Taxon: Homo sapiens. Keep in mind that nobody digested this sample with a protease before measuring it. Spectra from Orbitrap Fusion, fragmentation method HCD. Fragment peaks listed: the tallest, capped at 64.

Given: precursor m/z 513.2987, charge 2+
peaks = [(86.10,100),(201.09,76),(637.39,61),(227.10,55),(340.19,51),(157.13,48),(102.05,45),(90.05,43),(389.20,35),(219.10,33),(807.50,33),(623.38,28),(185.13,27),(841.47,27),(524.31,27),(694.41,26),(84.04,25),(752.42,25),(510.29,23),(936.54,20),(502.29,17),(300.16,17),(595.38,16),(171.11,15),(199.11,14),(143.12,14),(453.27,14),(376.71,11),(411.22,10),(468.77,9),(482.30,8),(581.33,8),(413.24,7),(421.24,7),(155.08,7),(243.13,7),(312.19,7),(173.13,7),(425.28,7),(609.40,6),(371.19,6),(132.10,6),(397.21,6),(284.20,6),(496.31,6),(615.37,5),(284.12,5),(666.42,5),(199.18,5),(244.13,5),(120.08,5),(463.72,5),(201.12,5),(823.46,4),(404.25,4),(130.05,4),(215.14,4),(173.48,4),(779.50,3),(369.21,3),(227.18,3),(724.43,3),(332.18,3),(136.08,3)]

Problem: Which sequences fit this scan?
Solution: ALPELLGLEA
How sure: 0.99
Runners-up: n/a

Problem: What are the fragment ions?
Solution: 84.04 -> imm. E-H2O | 86.10 -> imm. L/I | 90.05 -> y1 | 102.05 -> imm. E | 143.12 -> int. LG-CO | 157.13 -> a2 | 171.11 -> int. LG | 185.13 -> b2 | 199.11 -> int. PE-CO | 199.18 -> int. LL-CO | 201.09 -> y2-H2O | 215.14 -> int. EL-CO | 219.10 -> y2 | 227.10 -> int. PE | 227.18 -> int. LL | 243.13 -> int. EL | 284.20 -> int. LLG | 300.16 -> int. GLE | 332.18 -> y3 | 340.19 -> int. LPE | 371.19 -> y4-H2O | 389.20 -> y4 | 411.22 -> b4 | 413.24 -> int. ELLG | 453.27 -> int. LPEL | 496.31 -> a5 | 502.29 -> y5 | 510.29 -> int. PELLG | 524.31 -> b5 | 609.40 -> a6 | 615.37 -> y6 | 623.38 -> int. PELLGL | 637.39 -> b6 | 666.42 -> a7 | 694.41 -> b7 | 779.50 -> a8 | 807.50 -> b8 | 823.46 -> y8-H2O | 841.47 -> y8 | 936.54 -> b9